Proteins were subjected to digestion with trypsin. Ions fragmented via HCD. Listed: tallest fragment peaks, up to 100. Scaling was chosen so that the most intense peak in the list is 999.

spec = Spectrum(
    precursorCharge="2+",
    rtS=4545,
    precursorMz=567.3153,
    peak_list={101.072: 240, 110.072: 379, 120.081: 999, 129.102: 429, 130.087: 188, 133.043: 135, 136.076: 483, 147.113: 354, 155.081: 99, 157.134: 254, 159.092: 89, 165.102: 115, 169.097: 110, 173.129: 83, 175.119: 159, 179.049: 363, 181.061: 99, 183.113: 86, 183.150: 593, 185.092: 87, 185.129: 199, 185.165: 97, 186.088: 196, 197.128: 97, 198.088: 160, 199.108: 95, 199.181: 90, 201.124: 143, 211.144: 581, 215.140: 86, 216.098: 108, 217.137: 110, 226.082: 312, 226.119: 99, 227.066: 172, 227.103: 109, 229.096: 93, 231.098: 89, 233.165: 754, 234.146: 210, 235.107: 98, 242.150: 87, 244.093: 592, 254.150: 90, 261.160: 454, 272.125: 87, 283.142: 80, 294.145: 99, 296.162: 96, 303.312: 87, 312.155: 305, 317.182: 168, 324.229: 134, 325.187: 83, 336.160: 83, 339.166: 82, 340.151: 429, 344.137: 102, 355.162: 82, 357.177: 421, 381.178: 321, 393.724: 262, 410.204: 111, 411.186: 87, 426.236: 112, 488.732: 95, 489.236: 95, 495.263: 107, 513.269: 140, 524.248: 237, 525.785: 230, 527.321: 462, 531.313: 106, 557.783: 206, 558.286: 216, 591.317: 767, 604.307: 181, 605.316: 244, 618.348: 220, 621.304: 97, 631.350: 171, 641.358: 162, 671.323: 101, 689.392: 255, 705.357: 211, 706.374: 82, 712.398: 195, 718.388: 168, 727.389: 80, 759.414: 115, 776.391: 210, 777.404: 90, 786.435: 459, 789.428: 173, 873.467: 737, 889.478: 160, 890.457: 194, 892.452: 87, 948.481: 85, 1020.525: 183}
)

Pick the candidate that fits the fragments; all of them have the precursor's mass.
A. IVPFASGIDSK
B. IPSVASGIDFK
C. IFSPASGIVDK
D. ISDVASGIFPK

IFSPASGIVDK, candidate C.

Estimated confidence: 0.99
Annotated peaks: immonium F 120.08 | y(1)-H2O 129.10 | y(1)-NH3 130.09 | y(1) 147.11 | internal-ASG-H2O 198.09 | internal-ASG 216.10 | a(2) 233.17 | b(2) 261.16 | y(8)²⁺ 393.72 | internal-PASGI 426.24 | y(5) 531.31 | y(6) 618.35 | y(7) 689.39 | y(8) 786.44 | y(9) 873.47 | y(10) 1020.53